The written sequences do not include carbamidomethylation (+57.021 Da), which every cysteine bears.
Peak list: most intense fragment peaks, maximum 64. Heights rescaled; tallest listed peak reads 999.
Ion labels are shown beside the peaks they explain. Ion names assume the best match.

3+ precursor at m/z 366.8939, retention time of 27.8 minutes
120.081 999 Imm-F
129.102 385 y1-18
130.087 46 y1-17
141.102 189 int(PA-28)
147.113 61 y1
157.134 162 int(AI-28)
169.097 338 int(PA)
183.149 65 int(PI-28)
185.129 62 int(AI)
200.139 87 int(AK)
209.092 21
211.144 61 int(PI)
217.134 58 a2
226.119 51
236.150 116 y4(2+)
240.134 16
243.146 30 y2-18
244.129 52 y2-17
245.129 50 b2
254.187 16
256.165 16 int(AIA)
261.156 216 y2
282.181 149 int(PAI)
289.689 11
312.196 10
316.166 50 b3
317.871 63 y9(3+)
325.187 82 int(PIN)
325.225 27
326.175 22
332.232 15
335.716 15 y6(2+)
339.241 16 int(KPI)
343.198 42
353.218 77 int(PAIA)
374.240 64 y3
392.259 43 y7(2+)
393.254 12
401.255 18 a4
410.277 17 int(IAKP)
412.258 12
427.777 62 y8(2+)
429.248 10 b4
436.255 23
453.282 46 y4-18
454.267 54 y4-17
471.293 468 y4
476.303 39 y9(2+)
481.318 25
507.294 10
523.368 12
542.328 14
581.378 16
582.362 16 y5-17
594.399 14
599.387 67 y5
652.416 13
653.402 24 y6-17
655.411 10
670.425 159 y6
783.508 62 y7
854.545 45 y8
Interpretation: FPAIAKPINK
Conf.: confident
PTMs: none; Chemical formula: C53H87N13O12; Theoretical neutral mass: 1097.6597 Da; Bond coverage: 9 of 9; Stretches of unproven order: none

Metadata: The sample: run type: standard. The peptide ions were fragmented by HCD. The peptides are synthetic standards.